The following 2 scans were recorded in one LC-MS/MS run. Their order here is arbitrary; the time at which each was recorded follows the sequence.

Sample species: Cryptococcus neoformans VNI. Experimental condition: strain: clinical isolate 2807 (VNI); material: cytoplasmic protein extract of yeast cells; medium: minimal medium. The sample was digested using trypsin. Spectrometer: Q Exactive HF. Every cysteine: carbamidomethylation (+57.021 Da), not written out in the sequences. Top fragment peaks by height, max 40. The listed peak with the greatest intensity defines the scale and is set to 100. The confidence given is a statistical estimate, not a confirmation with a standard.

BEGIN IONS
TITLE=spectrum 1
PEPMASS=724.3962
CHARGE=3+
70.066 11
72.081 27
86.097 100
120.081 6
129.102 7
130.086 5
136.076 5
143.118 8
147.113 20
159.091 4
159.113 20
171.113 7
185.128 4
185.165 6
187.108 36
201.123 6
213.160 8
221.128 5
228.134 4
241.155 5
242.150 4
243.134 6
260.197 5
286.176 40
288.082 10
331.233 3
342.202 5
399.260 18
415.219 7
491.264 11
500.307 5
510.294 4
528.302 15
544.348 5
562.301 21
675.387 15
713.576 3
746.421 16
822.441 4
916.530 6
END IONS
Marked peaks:
ion	m/z
Imm-P	70.066
Imm-V	72.081
Imm-L/I	86.097
y1-H2O	129.102
y1-NH3	130.086
internal GI-CO	143.118
y1	147.113
a2	159.113
internal GI	171.113
internal LA	185.128
internal VI-CO	185.165
b2	187.108
internal VI	213.160
internal GIG	228.134
internal GLA	242.150
internal IE	243.134
y2	260.197
b3	286.176
y3	331.233
internal VIE	342.202
b4	399.260
y4	491.264
a5	500.307
b5-H2O	510.294
b5	528.302
y5	562.301
y6	675.387
y7	746.421
y17^2	822.441
y9	916.530
Call: SVVIEPTSGNTGIGLALACALK
Confidence: high
Elution time: 119.0 minutes

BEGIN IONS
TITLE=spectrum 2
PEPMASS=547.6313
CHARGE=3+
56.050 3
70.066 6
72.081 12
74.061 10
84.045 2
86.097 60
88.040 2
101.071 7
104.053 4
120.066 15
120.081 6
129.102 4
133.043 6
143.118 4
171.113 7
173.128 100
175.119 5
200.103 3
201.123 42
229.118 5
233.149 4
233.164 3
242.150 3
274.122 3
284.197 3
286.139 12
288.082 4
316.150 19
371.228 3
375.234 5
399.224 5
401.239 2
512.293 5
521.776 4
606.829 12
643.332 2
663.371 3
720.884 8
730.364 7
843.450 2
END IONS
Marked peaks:
ion	m/z
Imm-V	72.081
a1	74.061
Imm-Q-NH3	84.045
Imm-L/I	86.097
Imm-D	88.040
Imm-Q	101.071
Imm-M	104.053
internal IG-CO	143.118
internal IG	171.113
a2	173.128
y1	175.119
internal AQ	200.103
b2	201.123
internal DI	229.118
internal QL	242.150
internal IGL	284.197
internal DIG	286.139
b3	316.150
y3	375.234
internal DIGL	399.224
y4	512.293
y9^2	521.776
y11^2	606.829
y5	643.332
y12^2	663.371
y13^2	720.884
y6	730.364
y7	843.450
Call: TVDIGLAQLSMHSIR
Confidence: high
Elution time: 88.1 minutes